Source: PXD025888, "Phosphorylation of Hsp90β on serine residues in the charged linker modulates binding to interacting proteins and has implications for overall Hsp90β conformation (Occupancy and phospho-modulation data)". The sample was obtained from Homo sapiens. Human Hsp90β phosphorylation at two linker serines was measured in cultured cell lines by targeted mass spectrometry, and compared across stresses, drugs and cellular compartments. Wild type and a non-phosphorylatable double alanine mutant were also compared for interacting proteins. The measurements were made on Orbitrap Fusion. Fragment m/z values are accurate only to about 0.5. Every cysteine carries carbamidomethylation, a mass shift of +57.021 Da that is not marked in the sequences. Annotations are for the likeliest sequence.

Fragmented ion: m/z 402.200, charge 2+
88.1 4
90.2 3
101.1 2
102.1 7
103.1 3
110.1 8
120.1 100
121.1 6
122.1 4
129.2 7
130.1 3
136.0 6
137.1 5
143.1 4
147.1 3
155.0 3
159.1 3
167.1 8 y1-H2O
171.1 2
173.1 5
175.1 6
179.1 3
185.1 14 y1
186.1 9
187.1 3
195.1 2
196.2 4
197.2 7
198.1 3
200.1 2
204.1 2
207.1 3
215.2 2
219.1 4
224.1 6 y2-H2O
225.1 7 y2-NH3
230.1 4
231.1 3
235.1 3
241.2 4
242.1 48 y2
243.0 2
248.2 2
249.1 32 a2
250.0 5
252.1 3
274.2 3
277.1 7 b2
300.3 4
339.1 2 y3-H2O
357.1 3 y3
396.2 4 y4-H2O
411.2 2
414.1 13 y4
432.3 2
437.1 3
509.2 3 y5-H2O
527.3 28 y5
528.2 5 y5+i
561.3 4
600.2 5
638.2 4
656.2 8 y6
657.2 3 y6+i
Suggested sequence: FELGDGR(+10.01)
Assignment confidence: 99%
Monoisotopic mass: 802.3849 Da
Intensity explained: 40%
Observed mass: 802.385 Da
Order not fixed by the main ion series: none